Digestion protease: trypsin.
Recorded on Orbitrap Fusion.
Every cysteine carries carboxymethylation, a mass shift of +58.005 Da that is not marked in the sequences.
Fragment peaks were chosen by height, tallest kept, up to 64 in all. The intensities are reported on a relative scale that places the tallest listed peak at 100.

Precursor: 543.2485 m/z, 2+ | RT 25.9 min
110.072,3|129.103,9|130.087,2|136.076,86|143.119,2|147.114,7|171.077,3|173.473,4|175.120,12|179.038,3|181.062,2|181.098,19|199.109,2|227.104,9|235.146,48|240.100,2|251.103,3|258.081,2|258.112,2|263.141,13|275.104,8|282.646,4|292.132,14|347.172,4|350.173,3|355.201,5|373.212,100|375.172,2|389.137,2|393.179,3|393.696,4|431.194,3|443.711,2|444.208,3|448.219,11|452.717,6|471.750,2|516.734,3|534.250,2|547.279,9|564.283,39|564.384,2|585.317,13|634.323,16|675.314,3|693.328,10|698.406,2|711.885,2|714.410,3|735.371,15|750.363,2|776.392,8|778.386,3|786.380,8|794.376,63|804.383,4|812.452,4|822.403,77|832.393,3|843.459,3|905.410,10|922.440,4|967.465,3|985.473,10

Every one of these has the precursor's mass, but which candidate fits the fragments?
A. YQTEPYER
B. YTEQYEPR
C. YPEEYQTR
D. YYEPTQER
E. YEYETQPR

Select A (YQTEPYER). Count the b and y ions that match: 8 for A, 4 for B, 2 for C, 2 for D and 2 for E.

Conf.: high
Matched peaks: [(136.076, "Y immonium"), (175.120, "y1"), (275.104, "b2-NH3"), (282.646, "y4++"), (292.132, "b2"), (375.172, "b3-H2O"), (393.179, "b3"), (452.717, "y7-H2O++"), (534.250, "precursor-H2O++"), (564.283, "y4"), (675.314, "y5-H2O"), (693.328, "y5"), (794.376, "y6"), (905.410, "y7-NH3"), (922.440, "y7")]